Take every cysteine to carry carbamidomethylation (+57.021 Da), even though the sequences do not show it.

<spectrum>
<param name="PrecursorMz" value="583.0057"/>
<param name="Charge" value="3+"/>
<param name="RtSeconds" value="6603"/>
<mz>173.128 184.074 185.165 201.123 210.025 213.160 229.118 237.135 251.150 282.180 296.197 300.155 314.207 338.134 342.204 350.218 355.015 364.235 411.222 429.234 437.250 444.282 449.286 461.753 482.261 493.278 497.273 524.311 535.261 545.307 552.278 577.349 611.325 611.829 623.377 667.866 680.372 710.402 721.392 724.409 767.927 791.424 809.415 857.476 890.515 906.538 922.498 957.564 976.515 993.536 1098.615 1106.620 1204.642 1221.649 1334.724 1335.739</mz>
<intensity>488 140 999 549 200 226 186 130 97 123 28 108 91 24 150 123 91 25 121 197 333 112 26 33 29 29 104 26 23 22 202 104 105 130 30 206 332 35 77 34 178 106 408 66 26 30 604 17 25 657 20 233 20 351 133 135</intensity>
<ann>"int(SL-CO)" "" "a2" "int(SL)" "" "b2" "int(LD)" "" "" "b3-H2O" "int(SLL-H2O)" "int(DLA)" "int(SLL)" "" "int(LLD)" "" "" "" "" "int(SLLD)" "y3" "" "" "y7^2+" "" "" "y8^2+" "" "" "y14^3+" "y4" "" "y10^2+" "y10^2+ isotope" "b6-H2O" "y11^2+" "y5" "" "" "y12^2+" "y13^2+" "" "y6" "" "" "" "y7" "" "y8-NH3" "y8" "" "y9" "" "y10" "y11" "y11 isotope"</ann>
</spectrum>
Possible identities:
1. LVSLLDLALEKDYVR (0.99)
Mods: none | Monoisotopic mass: 1745.9927 Da | Precursor mass error: +1.4 ppm | Share of listed intensity explained: 81% | Backbone bonds with an ion: 12 of 14 | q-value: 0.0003 | Source protein: Alpha-amylase (LOC100136478, A0ABM3EGJ1) | Taxon: Salmo salar | Neutral mass: 1745.995 Da | Residues whose order the peaks leave open: Y13-R15

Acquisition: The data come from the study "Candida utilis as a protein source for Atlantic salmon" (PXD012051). The sample under study is from Salmo salar. Sample details: material: blood plasma. Protease: trypsin. MS instrument: Q Exactive.